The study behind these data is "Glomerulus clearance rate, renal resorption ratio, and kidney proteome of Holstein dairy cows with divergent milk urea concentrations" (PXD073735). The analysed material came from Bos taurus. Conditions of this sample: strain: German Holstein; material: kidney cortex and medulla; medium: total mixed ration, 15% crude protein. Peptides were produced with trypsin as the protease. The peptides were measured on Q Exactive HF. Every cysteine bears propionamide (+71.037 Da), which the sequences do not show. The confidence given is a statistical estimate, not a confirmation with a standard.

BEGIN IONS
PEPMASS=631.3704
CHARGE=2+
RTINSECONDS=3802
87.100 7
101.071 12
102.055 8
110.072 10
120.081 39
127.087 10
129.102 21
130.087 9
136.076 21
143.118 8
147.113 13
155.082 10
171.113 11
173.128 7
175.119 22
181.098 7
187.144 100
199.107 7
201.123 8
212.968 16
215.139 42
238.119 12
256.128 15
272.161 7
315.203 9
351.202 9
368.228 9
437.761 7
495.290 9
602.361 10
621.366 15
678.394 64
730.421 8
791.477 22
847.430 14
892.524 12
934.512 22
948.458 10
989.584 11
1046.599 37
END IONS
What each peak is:
  127.087 internal GP-CO
  136.076 Imm-Y
  143.118 internal LG-CO
  155.082 internal GP
  171.113 internal LG
  175.119 y1
  181.098 internal PT-H2O
  187.144 a2
  199.107 internal PT
  215.139 b2
  238.119 internal GPT-H2O
  256.128 internal GPT
  272.161 b3
  351.202 b4-H2O
  437.761 y8-H2O++
  495.290 y9++
  621.366 y5
  678.394 y6
  791.477 y7
  892.524 y8
  989.584 y9
  1046.599 y10
Candidates, best first:
- TLGPTLGGLLYR with an M+1 precursor, probability 0.90
- TLLGFQSLVQR, probability 0.05
Formula: C58H97N15O16; Theoretical neutral mass: 1259.7238 Da; Backbone bonds with an ion: 7 of 11; Neutral mass: 1260.726 Da (M+1 peak); Stretches of unproven order: T1-L2, G8-Y11